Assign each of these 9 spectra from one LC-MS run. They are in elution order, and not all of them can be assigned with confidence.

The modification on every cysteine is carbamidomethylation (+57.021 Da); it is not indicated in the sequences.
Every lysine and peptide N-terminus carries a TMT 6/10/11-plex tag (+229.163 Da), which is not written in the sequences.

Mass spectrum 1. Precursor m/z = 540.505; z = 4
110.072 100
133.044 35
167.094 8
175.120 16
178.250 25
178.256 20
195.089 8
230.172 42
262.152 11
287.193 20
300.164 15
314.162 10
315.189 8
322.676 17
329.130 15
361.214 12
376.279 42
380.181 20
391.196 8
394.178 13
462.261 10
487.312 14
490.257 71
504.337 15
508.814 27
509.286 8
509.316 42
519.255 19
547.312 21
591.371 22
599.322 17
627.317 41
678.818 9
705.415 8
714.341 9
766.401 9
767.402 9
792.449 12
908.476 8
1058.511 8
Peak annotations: 376.279 is y1, 504.337 is y2, 591.371 is y3, 705.415 is y4, 792.449 is y5, 361.214 is b1, 490.257 is b2, 627.317 is b3, 314.162 is b3(2+), 394.178 is b4(2+), 487.312 is y2-17, 462.261 is a2, 599.322 is a3, 329.130 is internal CPA, 110.072 is immonium H, 133.044 is immonium C(cam), 230.172 is whole tag
Shortlist:
  MEHCPACHDSNSQK (prob. 99%)
Formula: C81[13C]8H141N25[15N]2O29S3; Cleavages seen: 9 of 13; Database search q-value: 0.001; Organism: Desulfitobacterium hafniense

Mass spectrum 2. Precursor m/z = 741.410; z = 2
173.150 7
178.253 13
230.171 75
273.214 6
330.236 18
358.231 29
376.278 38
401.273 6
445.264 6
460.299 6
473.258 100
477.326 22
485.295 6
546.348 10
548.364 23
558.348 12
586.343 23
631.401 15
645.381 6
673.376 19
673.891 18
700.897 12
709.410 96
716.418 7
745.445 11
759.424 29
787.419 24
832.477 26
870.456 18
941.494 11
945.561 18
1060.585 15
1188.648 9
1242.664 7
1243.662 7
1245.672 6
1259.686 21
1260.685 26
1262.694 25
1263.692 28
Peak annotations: 376.278 is y1, 477.326 is y2, 548.364 is y3, 358.231 is b1, 473.258 is b2, 586.343 is b3, 673.376 is b4, 787.419 is b5, 460.299 is y2-17, 631.401 is y4-64, 745.445 is y5-64, 832.477 is y6-64, 945.561 is y7-64, 1060.585 is y8-64, 870.456 is b6-64, 941.494 is b7-64, 330.236 is a1, 445.264 is a2, 558.348 is a3, 645.381 is a4, 759.424 is a5, 709.410 is precursor-64(2+), 230.171 is whole tag
Shortlist:
  QDISNM[+15.9949]ATK (prob. 99%)
Formula: C56[13C]8H110N14[15N]2O21S; Cleavages seen: 8 of 8; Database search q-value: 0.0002; Organism: Desulfitobacterium hafniense

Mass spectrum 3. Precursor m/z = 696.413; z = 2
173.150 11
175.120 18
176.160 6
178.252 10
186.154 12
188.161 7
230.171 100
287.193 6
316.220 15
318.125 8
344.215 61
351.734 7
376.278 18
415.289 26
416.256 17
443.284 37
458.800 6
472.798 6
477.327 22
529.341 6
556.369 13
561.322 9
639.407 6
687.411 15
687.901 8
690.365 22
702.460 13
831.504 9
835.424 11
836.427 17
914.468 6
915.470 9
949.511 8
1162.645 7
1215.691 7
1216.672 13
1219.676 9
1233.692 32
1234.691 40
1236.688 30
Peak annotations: 175.120 is y1, 561.322 is y4, 690.365 is y5, 702.460 is b2, 831.504 is b3, 472.798 is b4(2+), 529.341 is b5(2+), 318.125 is y2-17, 687.411 is precursor-18(2+), 687.901 is precursor-17(2+), 230.171 is whole tag
Shortlist:
  KDEILCR (prob. 99%)
Formula: C54[13C]8H108N14[15N]2O17S; Cleavages seen: 5 of 6; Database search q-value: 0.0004; Organism: Desulfitobacterium hafniense

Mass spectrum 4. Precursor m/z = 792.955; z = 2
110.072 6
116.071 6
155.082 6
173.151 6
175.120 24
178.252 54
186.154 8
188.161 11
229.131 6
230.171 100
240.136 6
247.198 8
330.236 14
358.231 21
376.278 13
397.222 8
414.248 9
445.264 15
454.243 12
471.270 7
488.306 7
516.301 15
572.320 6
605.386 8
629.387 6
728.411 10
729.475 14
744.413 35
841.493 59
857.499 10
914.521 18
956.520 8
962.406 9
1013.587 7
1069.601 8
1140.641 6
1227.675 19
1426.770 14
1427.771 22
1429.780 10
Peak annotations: 175.120 is y1, 414.248 is y4, 471.270 is y5, 572.320 is y6, 728.411 is y8, 841.493 is y9, 956.520 is y10, 1069.601 is y11, 1140.641 is y12, 1227.675 is y13, 358.231 is b1, 445.264 is b2, 516.301 is b3, 629.387 is b4, 744.413 is b5, 857.499 is b6, 914.521 is b7, 1013.587 is b8, 229.131 is y2-17, 397.222 is y4-17, 454.243 is y5-17, 330.236 is a1, 488.306 is a3, 155.082 is internal GP, 240.136 is internal PAA, 230.171 is whole tag
Shortlist:
  QSALDLGVTGPAAR (prob. 99%)
Formula: C65[13C]4H118N19[15N]O22; Cleavages seen: 11 of 13; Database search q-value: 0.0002; Organism: Desulfitobacterium hafniense

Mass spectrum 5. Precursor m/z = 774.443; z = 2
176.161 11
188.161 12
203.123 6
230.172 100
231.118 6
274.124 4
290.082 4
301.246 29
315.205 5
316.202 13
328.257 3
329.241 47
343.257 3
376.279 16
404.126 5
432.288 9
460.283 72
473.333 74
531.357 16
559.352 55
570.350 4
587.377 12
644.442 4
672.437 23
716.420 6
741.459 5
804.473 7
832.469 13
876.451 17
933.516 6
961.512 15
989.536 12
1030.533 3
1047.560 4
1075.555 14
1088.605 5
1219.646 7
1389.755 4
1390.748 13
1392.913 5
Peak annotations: 376.279 is y1, 473.333 is y2, 587.377 is y3, 716.420 is y4, 876.451 is y5, 989.536 is y6, 1088.605 is y7, 1219.646 is y8, 329.241 is b1, 460.283 is b2, 559.352 is b3, 672.437 is b4, 832.469 is b5, 961.512 is b6, 1075.555 is b7, 570.350 is y3-17, 301.246 is a1, 432.288 is a2, 531.357 is a3, 644.442 is a4, 804.473 is a5, 933.516 is a6, 1047.560 is a7, 203.123 is internal MV-28, 231.118 is internal MV, 274.124 is internal IC, 290.082 is internal CE, 404.126 is internal CEN, 230.172 is whole tag
Shortlist:
  VMVICENPK (prob. 99%)
Formula: C62[13C]8H120N14[15N]2O18S2; Cleavages seen: 8 of 8; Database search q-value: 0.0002; Organism: Desulfitobacterium hafniense

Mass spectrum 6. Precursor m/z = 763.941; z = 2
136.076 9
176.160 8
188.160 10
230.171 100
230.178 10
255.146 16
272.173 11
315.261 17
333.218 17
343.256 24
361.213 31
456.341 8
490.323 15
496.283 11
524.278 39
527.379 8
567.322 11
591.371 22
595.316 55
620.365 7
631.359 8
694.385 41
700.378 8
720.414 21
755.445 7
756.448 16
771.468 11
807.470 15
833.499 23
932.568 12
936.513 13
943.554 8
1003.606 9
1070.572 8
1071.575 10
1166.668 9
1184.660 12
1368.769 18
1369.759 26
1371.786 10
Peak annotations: 490.323 is y3, 591.371 is y4, 720.414 is y5, 833.499 is y6, 932.568 is y7, 1003.606 is y8, 1166.668 is y9, 361.213 is b1, 524.278 is b2, 595.316 is b3, 694.385 is b4, 807.470 is b5, 936.513 is b6, 333.218 is a1, 496.283 is a2, 567.322 is a3, 136.076 is immonium Y, 230.171 is whole tag
Shortlist:
  MYAVIETGGK (prob. 99%)
Formula: C63[13C]8H117N13[15N]2O19S; Cleavages seen: 7 of 9; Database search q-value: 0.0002; Organism: Desulfitobacterium hafniense

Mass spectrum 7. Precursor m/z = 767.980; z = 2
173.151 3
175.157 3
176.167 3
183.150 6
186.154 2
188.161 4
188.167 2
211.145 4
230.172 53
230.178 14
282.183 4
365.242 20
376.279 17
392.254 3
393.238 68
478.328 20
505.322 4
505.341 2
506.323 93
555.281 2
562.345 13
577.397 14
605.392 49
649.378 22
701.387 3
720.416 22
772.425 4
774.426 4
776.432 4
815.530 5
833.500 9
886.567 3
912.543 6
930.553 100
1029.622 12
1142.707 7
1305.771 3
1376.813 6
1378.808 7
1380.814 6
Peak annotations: 376.279 is y1, 230.172 is whole tag
Shortlist:
  SALTLTETLK (prob. 60%)

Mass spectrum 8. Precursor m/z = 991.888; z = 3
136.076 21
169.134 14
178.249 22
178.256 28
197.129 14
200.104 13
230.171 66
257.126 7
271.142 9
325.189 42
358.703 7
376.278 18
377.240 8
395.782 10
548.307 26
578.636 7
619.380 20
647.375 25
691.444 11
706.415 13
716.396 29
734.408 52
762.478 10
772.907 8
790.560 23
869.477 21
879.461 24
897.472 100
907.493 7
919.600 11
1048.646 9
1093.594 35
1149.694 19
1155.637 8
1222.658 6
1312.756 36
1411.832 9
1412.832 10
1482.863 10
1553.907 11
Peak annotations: 376.278 is y1, 790.560 is y3, 395.782 is y3(2+), 919.600 is y4, 1048.646 is y5, 1149.694 is y6, 1312.756 is y7, 1411.832 is y8, 706.415 is y8(2+), 1482.863 is y9, 1553.907 is y10, 377.240 is b1, 548.307 is b3, 647.375 is b4, 734.408 is b5, 897.472 is b6, 1093.594 is b8, 1155.637 is y18-17(2+), 716.396 is b5-18, 879.461 is b6-18, 619.380 is a4, 869.477 is a6, 169.134 is internal PV-28, 197.129 is internal PV, 200.104 is internal QA, 257.126 is internal QAG, 271.142 is internal NGV, 325.189 is internal PVQ, 136.076 is immonium Y, 230.171 is whole tag, 1412.832 is y8 13C
Shortlist:
  FNGVSYPVQAGAAAVYTEEGKK (prob. 99%)
Formula: C127[13C]12H216N29[15N]3O39; Cleavages seen: 15 of 21; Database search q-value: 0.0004; Organism: Desulfitobacterium hafniense

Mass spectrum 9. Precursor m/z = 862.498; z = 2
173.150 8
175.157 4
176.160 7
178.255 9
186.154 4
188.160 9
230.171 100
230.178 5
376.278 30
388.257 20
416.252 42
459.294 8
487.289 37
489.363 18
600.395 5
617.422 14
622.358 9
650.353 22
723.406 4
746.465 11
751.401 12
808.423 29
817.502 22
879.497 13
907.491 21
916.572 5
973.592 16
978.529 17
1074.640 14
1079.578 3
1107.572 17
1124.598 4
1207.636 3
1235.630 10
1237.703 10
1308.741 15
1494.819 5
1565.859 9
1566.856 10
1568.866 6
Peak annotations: 376.278 is y1, 489.363 is y2, 617.422 is y3, 746.465 is y4, 817.502 is y5, 916.572 is y6, 973.592 is y7, 1074.640 is y8, 1237.703 is y9, 1308.741 is y10, 416.252 is b1, 487.289 is b2, 650.353 is b3, 751.401 is b4, 808.423 is b5, 907.491 is b6, 978.529 is b7, 1107.572 is b8, 1235.630 is b9, 600.395 is y3-17, 388.257 is a1, 459.294 is a2, 622.358 is a3, 723.406 is a4, 879.497 is a6, 1079.578 is a8, 1207.636 is a9, 230.171 is whole tag
Shortlist:
  WAYTGVAEQLK (prob. 99%)
Formula: C75[13C]8H128N16[15N]2O21; Cleavages seen: 10 of 10; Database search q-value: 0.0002; Organism: Desulfitobacterium hafniense

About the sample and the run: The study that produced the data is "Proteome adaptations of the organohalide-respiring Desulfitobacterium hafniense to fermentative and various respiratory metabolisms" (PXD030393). Organism(s): Desulfitobacterium hafniense DCB-2. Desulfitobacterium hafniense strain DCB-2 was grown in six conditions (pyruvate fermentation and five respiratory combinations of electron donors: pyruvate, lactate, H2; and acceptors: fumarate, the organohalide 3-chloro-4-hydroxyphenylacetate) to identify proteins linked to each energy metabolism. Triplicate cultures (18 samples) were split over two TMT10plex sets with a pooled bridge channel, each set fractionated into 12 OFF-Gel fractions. The sample: strain: DCB-2; material: cells; extract: OFF-Gel peptide fraction; fraction: 07. The peptides come from proteins digested with trypsin. Instrument used: Orbitrap Fusion Lumos. Fragmentation used: HCD.